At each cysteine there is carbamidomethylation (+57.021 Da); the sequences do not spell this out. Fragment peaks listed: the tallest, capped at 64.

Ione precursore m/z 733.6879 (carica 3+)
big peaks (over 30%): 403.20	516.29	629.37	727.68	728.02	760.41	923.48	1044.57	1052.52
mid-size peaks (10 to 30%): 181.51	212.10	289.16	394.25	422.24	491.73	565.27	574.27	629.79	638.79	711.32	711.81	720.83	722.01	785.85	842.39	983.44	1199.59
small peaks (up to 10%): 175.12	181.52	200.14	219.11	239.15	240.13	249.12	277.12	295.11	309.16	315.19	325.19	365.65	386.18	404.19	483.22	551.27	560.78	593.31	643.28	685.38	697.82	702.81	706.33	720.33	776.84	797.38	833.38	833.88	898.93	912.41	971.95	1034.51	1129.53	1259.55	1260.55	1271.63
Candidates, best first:
1. QKDKEGQDAFEYMLLNGGR | 99%
Modified residues: none
Chemical formula: C94H147N27O32S
Backbone bonds with an ion: 10 of 18
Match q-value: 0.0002
Taxon: Chlamydomonas reinhardtii
Neutral mass: 2198.042 Da
Labelled peaks: {"y1": 175.12, "y3": 289.16, "y4": 403.20, "y5": 516.29, "y6": 629.37, "y6++": 315.19, "y7": 760.41, "y8": 923.48, "y9": 1052.52, "y10": 1199.59, "y17++": 971.95, "b10++": 574.27, "b11++": 638.79, "b12++": 720.33, "b13++": 785.85, "b14++": 842.39, "b15++": 898.93, "y4-NH3": 386.18, "y9-H2O": 1034.51, "b2-H2O": 239.15, "b2-NH3": 240.13, "b7-NH3": 797.38, "b8-NH3": 912.41, "b9-NH3": 983.44, "b9-H2O++": 491.73, "b10-H2O": 1129.53, "b10-H2O++": 565.27, "b11-NH3": 1259.55, "b11-H2O++": 629.79, "b12-H2O++": 711.32, "b12-NH3++": 711.81, "b13-H2O++": 776.84, "b14-H2O++": 833.38, "b14-NH3++": 833.88, "p-H2O+++": 727.68, "p-NH3+++": 728.02, "int. AF": 219.11, "int. FE-CO": 249.12, "int. FE": 277.12, "int. YM": 295.11, "b11-NH3 isotope": 1260.55}

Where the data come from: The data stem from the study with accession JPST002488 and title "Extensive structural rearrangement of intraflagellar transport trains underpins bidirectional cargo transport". Sample origin: Chlamydomonas reinhardtii. The study determines the structure of retrograde intraflagellar transport trains in Chlamydomonas cilia using cryo-electron tomography and in situ cross-linking mass spectrometry. Cilia from a temperature-sensitive dynein-2 mutant, shifted to the restrictive temperature to enrich retrograde trains, were cross-linked with DSSO during deciliation. Size-exclusion fractions of the digest were analysed by LC-MS in two independent preparations. Experimental condition: strain: CC-4422 (dhc1b-3, mt+); genotype: dhc1b-3 temperature-sensitive dynein-2 heavy chain mutant; material: cilia; treatment: 34 °C for 10 hours, in situ DSSO cross-linking; medium: Tris-acetate-phosphate (TAP); extract: DSSO cross-linked peptides, size exclusion chromatography fraction; fraction: SEC C4. The digestion used trypsin. These spectra were measured on Orbitrap Eclipse.